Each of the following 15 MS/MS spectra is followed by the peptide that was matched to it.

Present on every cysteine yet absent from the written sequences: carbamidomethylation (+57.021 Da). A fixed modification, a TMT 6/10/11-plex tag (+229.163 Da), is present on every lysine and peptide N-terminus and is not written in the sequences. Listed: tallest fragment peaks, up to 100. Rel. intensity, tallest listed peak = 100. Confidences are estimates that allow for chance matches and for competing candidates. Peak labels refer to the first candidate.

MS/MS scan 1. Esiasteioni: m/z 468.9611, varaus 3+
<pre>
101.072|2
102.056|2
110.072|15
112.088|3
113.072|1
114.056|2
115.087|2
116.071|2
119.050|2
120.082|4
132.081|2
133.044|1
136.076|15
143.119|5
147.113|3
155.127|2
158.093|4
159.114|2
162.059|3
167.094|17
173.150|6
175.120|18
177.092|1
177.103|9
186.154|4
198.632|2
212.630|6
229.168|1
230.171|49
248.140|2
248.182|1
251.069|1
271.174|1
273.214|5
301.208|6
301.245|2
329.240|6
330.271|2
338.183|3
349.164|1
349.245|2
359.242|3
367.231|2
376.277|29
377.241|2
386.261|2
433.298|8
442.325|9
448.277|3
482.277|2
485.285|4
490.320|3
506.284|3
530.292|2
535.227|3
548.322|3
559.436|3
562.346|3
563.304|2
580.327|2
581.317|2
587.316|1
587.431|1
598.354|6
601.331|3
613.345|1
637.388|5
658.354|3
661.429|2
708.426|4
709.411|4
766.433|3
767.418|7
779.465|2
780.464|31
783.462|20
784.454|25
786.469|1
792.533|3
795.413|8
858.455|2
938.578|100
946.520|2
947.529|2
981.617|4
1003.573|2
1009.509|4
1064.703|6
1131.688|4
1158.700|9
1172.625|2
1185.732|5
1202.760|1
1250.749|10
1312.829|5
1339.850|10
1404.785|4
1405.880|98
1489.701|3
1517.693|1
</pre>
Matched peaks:
230.171,tag ion
175.120,y1
442.325,b2
329.240,b1
1131.688,b8
158.093,y1-NH3
485.285,y4
112.088,immonium R-NH3
792.533,b5
947.529,y8-NH3 13C
301.245,a1
101.072,immonium Q
946.520,y8-NH3
482.277,y8²⁺
613.345,y5
Call: VIPPRQPNVR
Estimated confidence: probable
Residues the ladder does not order: P3-R5, P7-N8

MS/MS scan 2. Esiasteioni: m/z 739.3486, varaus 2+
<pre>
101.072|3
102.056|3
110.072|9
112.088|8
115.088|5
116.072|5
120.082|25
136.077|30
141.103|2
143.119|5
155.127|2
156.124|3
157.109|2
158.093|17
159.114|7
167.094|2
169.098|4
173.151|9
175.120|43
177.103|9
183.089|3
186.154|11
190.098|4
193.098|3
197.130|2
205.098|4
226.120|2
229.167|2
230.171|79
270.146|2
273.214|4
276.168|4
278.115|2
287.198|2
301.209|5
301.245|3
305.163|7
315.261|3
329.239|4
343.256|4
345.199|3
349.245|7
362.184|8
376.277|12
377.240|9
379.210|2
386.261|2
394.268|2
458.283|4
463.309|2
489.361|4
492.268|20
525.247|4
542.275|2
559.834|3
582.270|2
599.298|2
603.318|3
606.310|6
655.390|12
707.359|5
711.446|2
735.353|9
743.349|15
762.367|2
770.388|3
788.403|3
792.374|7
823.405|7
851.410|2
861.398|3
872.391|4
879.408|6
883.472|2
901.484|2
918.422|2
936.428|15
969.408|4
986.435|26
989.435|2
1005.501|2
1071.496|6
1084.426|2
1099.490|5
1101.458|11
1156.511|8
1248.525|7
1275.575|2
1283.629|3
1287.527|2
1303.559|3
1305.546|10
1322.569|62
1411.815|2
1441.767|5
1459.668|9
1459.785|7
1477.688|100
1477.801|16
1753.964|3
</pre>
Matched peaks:
1477.688,precursor
230.171,tag ion
175.120,y1
136.077,immonium Y
986.435,y9
120.082,immonium F
492.268,b2
158.093,y1-NH3
743.349,y7
936.428,b7
1101.458,y10
735.353,b4
377.240,b1
362.184,y3-NH3
1156.511,b9
112.088,immonium R-NH3
305.163,y2-NH3
792.374,b5
349.245,a1
1071.496,a8
879.408,b6
606.310,b3
1099.490,b8
707.359,a4
525.247,y4-NH3
969.408,y9-NH3
872.391,y8
102.056,immonium E
861.398,b6-H2O
582.270,y5-NH3
157.109,y1-H2O
379.210,y3
599.298,y5
918.422,b7-H2O
851.410,a6
542.275,y4
278.115,internal GYG
1084.426,y10-NH3
Call: FDNEGSGYGFR
Estimated confidence: confident
Residues the ladder does not order: none

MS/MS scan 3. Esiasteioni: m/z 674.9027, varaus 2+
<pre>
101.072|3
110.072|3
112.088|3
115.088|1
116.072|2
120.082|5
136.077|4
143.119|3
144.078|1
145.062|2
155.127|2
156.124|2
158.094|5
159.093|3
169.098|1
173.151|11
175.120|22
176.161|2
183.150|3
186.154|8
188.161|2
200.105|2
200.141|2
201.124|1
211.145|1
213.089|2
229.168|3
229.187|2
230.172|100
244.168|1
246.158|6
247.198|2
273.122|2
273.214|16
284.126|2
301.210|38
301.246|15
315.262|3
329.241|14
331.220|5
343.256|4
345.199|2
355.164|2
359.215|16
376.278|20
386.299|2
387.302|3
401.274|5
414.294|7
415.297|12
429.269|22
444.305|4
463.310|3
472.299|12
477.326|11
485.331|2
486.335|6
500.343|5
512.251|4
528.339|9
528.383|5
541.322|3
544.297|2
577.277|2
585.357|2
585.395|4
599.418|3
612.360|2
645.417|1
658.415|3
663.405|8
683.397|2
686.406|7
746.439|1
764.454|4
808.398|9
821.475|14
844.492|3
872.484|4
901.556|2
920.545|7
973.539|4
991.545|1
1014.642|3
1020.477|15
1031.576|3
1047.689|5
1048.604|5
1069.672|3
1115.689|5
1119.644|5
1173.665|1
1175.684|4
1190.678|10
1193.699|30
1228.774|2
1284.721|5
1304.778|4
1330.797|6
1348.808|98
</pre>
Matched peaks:
230.172,tag ion
1348.808,precursor
301.210,b1
429.269,b2
376.278,y1
273.214,a1
821.475,y5
477.326,y2
528.339,b3
663.405,y3
686.406,b5
920.545,y6
500.343,a3
401.274,a2
1048.604,y7
764.454,y4
872.484,b6
973.539,b7
159.093,immonium W
844.492,a6
101.072,immonium Q
658.415,a5
1031.576,y7-NH3
585.357,b4
746.439,y4-H2O
Call: AQVGTWTK
Estimated confidence: confident
Residues the ladder does not order: none

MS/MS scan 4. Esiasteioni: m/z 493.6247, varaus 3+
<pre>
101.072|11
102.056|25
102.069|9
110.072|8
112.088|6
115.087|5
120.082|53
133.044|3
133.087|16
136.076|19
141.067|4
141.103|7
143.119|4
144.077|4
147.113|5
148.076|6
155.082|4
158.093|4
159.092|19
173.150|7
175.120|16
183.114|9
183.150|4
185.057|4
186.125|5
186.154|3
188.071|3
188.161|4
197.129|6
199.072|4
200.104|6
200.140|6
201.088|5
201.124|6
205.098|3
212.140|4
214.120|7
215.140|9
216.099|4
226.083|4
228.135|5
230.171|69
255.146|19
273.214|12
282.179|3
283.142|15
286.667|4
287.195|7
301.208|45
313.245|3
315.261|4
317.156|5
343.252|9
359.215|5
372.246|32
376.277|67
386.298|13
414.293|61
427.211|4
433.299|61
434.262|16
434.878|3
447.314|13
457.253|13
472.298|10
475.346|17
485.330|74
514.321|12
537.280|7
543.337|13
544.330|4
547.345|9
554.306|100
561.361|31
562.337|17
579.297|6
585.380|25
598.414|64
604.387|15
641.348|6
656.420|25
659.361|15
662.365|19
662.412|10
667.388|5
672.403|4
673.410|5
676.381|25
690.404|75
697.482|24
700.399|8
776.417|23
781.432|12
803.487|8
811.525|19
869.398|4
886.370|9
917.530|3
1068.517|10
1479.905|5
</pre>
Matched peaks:
690.404,b4
230.171,tag ion
376.277,y1
414.293,b2
433.299,y2
120.082,immonium F
301.208,b1
561.361,b3
676.381,y4
102.056,immonium E
562.337,y3
659.361,y4-NH3
386.298,a2
273.214,a1
662.412,a4
803.487,b5
544.330,y3-H2O
917.530,b6
Call: AIFELNEGK
Estimated confidence: confident
Residues the ladder does not order: none

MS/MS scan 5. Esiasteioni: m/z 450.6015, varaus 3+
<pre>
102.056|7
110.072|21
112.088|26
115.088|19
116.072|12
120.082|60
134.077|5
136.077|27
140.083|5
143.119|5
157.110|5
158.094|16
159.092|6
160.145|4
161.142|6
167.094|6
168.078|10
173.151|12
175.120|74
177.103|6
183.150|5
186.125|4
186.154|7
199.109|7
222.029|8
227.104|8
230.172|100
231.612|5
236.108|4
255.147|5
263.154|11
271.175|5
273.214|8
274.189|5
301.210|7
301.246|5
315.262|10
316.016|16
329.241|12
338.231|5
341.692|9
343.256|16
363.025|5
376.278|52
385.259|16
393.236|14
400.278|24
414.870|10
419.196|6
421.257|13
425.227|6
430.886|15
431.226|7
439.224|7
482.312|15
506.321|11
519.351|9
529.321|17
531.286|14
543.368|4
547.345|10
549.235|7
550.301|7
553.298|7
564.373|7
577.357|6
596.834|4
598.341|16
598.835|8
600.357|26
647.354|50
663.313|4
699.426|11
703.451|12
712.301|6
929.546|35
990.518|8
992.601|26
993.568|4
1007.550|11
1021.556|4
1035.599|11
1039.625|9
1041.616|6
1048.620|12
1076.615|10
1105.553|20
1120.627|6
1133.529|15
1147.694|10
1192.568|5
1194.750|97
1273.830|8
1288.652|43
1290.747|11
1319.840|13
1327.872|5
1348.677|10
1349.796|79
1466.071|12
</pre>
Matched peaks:
230.172,tag ion
1349.796,precursor
175.120,y1
120.082,immonium F
647.354,y5
929.546,b6
112.088,immonium R-NH3
400.278,b2
343.256,b1
158.094,y1-NH3
421.257,y3
1048.620,a7
703.451,b4
1007.550,y8
1076.615,b7
315.262,a1
547.345,b3
519.351,a3
990.518,y8-NH3
550.301,y4
102.056,immonium E
157.110,y1-H2O
274.189,y2
Call: LGFRPEFVR
Estimated confidence: confident
Residues the ladder does not order: none

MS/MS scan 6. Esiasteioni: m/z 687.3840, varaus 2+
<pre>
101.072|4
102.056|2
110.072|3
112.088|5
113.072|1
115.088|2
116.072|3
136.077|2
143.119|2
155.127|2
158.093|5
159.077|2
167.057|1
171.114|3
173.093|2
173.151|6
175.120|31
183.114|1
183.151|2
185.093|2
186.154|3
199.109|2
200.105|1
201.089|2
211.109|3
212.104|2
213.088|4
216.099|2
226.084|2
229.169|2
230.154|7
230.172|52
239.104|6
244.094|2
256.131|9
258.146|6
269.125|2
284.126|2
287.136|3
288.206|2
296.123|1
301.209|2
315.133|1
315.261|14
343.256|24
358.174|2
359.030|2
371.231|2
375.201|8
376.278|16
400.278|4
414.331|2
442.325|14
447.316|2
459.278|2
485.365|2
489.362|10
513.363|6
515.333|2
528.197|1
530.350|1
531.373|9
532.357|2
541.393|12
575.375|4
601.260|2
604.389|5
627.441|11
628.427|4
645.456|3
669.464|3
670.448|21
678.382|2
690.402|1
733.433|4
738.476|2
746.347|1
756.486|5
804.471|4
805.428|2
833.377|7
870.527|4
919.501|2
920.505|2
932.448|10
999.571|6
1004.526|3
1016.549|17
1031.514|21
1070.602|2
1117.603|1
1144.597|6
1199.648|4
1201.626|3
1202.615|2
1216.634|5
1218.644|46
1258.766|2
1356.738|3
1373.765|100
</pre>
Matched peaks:
1373.765,precursor
230.172,tag ion
175.120,y1
343.256,b1
1031.514,y9
315.261,a1
442.325,b2
541.393,b3
932.448,y8
375.201,y3
833.377,y7
999.571,b7
112.088,immonium R-NH3
756.486,b5
158.093,y1-NH3
628.427,b4
101.072,immonium Q
1199.648,b9
870.527,b6
287.136,y2-NH3
102.056,immonium E
678.382,precursor-H2O²⁺
414.331,a2
1070.602,b8
738.476,b5-H2O
601.260,y5-NH3
358.174,y3-NH3
746.347,y6
315.133,internal NEA
Call: IVVSQNEAER
Estimated confidence: confident
Residues the ladder does not order: none

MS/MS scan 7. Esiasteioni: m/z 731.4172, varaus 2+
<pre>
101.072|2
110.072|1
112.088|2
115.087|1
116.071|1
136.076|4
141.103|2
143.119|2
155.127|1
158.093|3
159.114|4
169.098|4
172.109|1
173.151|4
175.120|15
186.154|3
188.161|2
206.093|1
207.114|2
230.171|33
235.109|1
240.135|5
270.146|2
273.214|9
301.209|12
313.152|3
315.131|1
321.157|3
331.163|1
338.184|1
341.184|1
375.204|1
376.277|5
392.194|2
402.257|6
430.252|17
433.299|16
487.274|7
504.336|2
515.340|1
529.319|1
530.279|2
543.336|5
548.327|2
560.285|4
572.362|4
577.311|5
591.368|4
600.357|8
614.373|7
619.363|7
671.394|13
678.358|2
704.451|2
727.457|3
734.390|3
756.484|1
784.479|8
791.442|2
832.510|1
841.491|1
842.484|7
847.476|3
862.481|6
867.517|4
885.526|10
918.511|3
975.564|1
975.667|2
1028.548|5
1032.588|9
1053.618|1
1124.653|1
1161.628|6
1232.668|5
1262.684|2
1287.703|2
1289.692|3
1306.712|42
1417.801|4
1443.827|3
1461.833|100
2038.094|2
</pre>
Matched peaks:
1461.833,precursor
230.171,tag ion
430.252,b2
175.120,y1
671.394,b5
301.209,b1
885.526,b7
1032.588,y10
273.214,a1
784.479,b6
600.357,b4
487.274,b3
1161.628,y11
862.481,y8
402.257,a2
577.311,y5
240.135,internal PAA
136.076,immonium Y
572.362,a4
867.517,b7-H2O
560.285,y5-NH3
158.093,y1-NH3
321.157,y2-NH3
791.442,y7
678.358,y6
112.088,immonium R-NH3
270.146,internal TPA
392.194,y3-NH3
756.484,a6
1053.618,b9
975.564,y9
1124.653,b10
341.184,internal TPAA
338.184,y2
Call: AEGIAITPAAYR
Estimated confidence: confident
Residues the ladder does not order: P8-A9

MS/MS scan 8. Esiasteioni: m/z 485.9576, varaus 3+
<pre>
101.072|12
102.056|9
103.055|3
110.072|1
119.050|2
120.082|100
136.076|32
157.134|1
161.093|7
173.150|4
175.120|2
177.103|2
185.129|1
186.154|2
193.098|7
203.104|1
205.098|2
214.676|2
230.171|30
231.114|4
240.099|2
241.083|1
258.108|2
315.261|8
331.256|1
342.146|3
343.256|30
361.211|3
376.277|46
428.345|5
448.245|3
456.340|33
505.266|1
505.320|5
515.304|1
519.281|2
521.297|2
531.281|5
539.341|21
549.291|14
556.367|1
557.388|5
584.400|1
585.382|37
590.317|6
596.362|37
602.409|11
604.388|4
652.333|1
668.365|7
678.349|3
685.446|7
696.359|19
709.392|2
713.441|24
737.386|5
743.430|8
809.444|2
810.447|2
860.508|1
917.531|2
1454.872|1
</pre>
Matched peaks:
120.082,immonium F
376.277,y1
596.362,y3
585.382,b3
456.340,b2
136.076,immonium Y
343.256,b1
230.171,tag ion
713.441,b4
539.341,y2
101.072,immonium Q
102.056,immonium E
315.261,a1
743.430,y4
685.446,a4
557.388,a3
428.345,a2
240.099,internal EQ-H2O
258.108,internal EQ
177.103,internal FG-CO
917.531,b6
205.098,internal FG
860.508,b5
Call: LIEQFGYK
Estimated confidence: confident
Residues the ladder does not order: none

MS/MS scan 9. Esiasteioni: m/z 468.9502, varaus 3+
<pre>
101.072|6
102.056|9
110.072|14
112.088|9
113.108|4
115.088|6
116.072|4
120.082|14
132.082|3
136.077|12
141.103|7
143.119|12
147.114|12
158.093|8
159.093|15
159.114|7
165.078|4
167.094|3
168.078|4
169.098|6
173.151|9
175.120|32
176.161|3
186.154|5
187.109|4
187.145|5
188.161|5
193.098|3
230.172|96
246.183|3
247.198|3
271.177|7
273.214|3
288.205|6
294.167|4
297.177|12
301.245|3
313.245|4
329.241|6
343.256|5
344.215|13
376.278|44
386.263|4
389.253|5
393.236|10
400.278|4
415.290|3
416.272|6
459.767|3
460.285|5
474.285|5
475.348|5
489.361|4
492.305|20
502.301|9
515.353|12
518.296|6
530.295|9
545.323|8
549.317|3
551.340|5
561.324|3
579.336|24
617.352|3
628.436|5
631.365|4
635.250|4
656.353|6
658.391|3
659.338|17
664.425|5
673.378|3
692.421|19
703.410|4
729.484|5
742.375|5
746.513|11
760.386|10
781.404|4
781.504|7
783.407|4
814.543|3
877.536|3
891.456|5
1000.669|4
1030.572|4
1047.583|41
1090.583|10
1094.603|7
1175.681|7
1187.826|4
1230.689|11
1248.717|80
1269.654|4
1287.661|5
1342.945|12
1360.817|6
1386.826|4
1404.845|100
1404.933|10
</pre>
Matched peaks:
1404.845,precursor
230.172,tag ion
376.278,y1
659.338,b3
159.093,immonium W
344.215,b1
515.353,y2-NH3
746.513,y4
760.386,b4
502.301,a2
530.295,b2
112.088,immonium R-NH3
102.056,immonium E
729.484,y4-NH3
742.375,b4-H2O
628.436,y3-NH3
Call: NWETIRK
Estimated confidence: probable
Residues the ladder does not order: I5-R6

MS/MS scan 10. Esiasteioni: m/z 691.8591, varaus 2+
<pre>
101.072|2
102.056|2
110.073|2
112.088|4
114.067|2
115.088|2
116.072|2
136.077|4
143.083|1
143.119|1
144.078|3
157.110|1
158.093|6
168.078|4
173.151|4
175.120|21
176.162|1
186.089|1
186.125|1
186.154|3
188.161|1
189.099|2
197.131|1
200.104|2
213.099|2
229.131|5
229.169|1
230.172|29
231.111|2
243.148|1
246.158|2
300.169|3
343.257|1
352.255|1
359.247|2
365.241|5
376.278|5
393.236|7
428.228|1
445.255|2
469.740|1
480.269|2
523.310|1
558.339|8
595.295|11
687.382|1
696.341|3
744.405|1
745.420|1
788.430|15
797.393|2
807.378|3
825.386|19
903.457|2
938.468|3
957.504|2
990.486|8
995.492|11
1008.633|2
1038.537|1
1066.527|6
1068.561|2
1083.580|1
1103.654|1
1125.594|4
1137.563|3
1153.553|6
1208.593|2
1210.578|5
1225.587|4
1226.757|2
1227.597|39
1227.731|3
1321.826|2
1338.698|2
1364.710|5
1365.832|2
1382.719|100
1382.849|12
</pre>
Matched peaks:
1382.719,precursor
230.172,tag ion
175.120,y1
825.386,b5
788.430,y8
595.295,b3
995.492,b7
990.486,y10
558.339,y6
393.236,b1
158.093,y1-NH3
1066.527,b8
229.131,y2-NH3
365.241,a1
112.088,immonium R-NH3
136.077,immonium Y
696.341,b4
1137.563,b9
938.468,b6
300.169,y3-NH3
807.378,b5-H2O
797.393,a5
445.255,y5
1208.593,b10
480.269,b2
246.158,y2
200.104,internal GAA
102.056,immonium E
903.457,y9
428.228,y5-NH3
157.110,y1-H2O
1038.537,a8
687.382,y7
Call: YSDTEIGAAAR
Estimated confidence: confident
Residues the ladder does not order: none

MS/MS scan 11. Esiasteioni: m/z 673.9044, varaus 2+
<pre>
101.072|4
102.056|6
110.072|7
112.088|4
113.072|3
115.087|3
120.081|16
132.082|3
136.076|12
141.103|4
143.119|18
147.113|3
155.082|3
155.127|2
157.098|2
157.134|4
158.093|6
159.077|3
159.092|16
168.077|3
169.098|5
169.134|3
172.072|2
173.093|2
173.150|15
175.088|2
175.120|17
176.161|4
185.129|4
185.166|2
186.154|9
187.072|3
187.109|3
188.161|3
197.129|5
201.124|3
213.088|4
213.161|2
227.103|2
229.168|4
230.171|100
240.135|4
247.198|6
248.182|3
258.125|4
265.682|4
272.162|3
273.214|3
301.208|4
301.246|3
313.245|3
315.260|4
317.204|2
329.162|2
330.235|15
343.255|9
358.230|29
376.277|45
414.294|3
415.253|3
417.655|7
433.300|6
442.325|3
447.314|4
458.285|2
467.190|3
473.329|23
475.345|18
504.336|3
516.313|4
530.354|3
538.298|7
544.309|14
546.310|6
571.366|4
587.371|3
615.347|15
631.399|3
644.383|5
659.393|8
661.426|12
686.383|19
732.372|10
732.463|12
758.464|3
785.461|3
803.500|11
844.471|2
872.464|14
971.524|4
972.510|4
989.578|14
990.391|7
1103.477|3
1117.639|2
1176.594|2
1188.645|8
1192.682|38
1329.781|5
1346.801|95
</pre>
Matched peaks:
230.171,tag ion
1346.801,precursor
376.277,y1
358.230,b1
686.383,b4
475.345,y2
159.092,immonium W
615.347,b3
330.235,a1
544.309,b2
989.578,y6
872.464,b5
661.426,y3
732.463,y4
803.500,y5
971.524,b6
101.072,immonium Q
516.313,a2
844.471,a5
329.162,internal WAA
Call: QWAAWVK
Estimated confidence: confident
Residues the ladder does not order: none

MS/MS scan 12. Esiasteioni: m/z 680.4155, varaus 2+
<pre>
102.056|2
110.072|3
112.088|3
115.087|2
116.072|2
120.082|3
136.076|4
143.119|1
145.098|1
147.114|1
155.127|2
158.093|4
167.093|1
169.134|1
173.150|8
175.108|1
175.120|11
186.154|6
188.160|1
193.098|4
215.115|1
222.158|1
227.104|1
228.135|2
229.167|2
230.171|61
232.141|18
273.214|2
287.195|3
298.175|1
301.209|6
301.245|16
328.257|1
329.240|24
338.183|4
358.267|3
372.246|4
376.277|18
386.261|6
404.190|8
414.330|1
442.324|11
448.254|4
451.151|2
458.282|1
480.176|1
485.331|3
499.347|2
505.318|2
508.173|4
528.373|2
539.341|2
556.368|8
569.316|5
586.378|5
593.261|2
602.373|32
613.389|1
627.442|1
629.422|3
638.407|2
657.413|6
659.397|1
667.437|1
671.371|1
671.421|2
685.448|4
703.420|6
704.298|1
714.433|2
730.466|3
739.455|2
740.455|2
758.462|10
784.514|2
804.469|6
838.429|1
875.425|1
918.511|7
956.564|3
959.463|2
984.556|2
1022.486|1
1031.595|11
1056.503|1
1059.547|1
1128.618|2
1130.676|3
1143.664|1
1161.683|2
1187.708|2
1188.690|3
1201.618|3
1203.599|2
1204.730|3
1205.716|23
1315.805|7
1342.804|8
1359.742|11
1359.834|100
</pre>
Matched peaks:
1359.834,precursor
230.171,tag ion
329.240,b1
376.277,y1
301.245,a1
1031.595,y7
442.324,b2
556.368,b3
918.511,y6
804.469,y5
956.564,a7
358.267,y1-H2O
528.373,a3
984.556,b7
539.341,b3-NH3
505.318,y2
102.056,immonium E
414.330,a2
Call: VLNALDEK
Estimated confidence: probable
Residues the ladder does not order: A4-D6

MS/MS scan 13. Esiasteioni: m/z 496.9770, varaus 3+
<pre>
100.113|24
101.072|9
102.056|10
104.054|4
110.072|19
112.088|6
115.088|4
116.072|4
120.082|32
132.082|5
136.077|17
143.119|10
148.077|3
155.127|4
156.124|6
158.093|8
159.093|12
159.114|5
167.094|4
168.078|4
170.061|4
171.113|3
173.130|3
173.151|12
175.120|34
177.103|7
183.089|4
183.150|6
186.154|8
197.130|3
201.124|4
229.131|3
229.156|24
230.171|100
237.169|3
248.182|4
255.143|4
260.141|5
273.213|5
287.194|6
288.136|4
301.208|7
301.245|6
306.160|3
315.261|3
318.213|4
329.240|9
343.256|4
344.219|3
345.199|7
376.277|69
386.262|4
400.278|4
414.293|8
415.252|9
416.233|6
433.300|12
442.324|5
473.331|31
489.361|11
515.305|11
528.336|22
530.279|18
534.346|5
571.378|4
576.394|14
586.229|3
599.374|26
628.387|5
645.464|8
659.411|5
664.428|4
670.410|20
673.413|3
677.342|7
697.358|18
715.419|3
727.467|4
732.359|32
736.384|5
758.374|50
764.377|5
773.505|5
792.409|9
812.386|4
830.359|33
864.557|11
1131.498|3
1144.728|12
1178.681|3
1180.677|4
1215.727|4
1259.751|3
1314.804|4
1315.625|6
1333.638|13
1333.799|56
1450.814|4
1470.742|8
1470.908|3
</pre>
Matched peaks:
230.171,tag ion
175.120,y1
528.336,y7-H2O²⁺
1144.728,y8
515.305,b3
102.056,immonium E
645.464,y3
158.093,y1-NH3
345.199,b1
416.233,b2
112.088,immonium R-NH3
628.387,b4
1314.804,b8
715.419,b5
Call: DAVLSELKR
Estimated confidence: probable
Residues the ladder does not order: L7-K8

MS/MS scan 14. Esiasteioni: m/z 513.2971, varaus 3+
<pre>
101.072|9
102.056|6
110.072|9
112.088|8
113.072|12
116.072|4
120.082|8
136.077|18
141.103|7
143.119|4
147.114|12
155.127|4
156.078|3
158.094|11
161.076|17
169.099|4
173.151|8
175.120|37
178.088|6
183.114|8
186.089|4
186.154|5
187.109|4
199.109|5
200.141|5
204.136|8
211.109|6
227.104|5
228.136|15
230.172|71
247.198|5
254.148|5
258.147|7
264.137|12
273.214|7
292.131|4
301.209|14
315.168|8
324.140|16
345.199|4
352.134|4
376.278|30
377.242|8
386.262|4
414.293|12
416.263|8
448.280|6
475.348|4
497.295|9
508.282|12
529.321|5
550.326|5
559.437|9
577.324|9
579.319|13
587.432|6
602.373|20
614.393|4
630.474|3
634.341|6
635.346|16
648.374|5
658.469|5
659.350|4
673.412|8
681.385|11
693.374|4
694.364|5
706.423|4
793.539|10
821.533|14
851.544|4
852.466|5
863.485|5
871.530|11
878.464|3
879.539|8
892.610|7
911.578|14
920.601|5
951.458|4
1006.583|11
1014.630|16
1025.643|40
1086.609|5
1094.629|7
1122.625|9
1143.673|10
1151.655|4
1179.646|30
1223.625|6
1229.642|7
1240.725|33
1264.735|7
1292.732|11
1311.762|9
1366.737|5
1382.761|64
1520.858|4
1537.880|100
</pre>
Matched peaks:
1537.880,precursor
230.172,tag ion
175.120,y1
1179.646,b6
136.077,immonium Y
158.094,y1-NH3
1292.732,b7
1122.625,b5
559.437,a1
497.295,b4²⁺
112.088,immonium R-NH3
879.539,b3
416.263,y4
1264.735,a7
1094.629,a5
102.056,immonium E
587.432,b1
1151.655,a6
851.544,a3
659.350,y6
951.458,y8
Call: KYENEGIAR
Estimated confidence: confident
Residues the ladder does not order: Y2-E3

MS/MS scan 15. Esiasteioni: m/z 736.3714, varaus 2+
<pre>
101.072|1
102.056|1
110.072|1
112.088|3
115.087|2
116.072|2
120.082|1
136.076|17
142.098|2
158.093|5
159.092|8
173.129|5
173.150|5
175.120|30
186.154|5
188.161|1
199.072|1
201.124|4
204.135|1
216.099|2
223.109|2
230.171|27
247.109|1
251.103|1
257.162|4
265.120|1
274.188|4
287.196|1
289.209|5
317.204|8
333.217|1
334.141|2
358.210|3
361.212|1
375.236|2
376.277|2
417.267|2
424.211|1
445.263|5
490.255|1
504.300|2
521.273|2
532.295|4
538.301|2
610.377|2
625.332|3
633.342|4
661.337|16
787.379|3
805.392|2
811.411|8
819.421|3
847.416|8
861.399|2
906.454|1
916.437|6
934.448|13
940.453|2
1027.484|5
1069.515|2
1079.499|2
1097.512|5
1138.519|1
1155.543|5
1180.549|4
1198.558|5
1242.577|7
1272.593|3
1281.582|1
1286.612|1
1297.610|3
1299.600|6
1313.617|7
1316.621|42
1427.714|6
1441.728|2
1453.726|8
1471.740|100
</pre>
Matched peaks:
1471.740,precursor
175.120,y1
230.171,tag ion
136.076,immonium Y
661.337,b4
934.448,b6
811.411,y6
847.416,b5
159.092,immonium W
317.204,b1
916.437,b6-H2O
1155.543,y9
158.093,y1-NH3
1027.484,y8
1198.558,b8
289.209,a1
1097.512,b7
445.263,b2
257.162,y2-NH3
1180.549,b8-H2O
532.295,b3
633.342,a4
274.188,y2
358.210,y3-NH3
819.421,a5
625.332,y5
112.088,immonium R-NH3
417.267,a2
1069.515,a7
375.236,y3
1079.499,b7-H2O
940.453,y7
538.301,y4
521.273,y4-NH3
504.300,a3
906.454,a6
1138.519,y9-NH3
101.072,immonium Q
102.056,immonium E
Call: SQSEWSYTVR
Estimated confidence: confident
Residues the ladder does not order: none

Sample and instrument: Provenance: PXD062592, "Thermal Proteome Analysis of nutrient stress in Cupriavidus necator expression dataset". Organism: Cupriavidus necator H16. The peptides result from digestion with trypsin. MS instrument: Q Exactive. Where isotope peaks gave a fragment's charge, it was converted to its singly charged m/z.